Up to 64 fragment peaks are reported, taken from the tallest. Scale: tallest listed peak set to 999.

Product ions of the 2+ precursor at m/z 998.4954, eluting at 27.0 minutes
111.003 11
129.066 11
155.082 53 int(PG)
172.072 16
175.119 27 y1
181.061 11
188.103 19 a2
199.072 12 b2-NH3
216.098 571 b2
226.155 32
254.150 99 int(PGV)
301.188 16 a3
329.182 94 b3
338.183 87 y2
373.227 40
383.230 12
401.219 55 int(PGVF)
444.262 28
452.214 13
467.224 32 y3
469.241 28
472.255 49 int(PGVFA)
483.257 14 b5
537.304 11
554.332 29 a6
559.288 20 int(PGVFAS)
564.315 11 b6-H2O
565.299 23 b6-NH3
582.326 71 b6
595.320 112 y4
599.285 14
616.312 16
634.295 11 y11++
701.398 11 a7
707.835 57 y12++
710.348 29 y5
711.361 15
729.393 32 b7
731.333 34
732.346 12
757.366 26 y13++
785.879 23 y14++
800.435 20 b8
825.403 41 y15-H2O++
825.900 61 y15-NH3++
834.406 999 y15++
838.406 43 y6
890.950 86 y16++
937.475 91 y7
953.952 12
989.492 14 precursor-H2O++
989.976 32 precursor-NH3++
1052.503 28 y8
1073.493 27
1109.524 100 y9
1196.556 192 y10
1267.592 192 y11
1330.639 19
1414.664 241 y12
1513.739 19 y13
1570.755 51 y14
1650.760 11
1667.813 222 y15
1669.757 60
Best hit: TNIPGVFASGDVQDKEYR
Confidence: very strong, 99%
PTMs: none | Calculated monoisotopic mass: 1994.9698 Da | Share of listed intensity explained: 90% | Bonds covered: 16 of 17 | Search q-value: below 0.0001 | Protein's organism: Cellulophaga lytica

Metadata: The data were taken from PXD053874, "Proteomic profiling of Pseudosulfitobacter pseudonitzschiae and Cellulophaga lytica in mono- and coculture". The study's record names Cellulophaga lytica and Pseudosulfitobacter pseudonitzschiae. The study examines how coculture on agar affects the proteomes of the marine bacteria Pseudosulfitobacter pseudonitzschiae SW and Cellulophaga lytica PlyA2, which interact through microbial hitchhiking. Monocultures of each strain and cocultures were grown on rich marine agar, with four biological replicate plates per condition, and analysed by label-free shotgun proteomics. Recorded for this sample: material: cells from agar colonies; medium: RMAR agar (1.2% agar). Digestion of the proteins employed trypsin. Spectra were recorded on Orbitrap Exploris 480 using HCD fragmentation.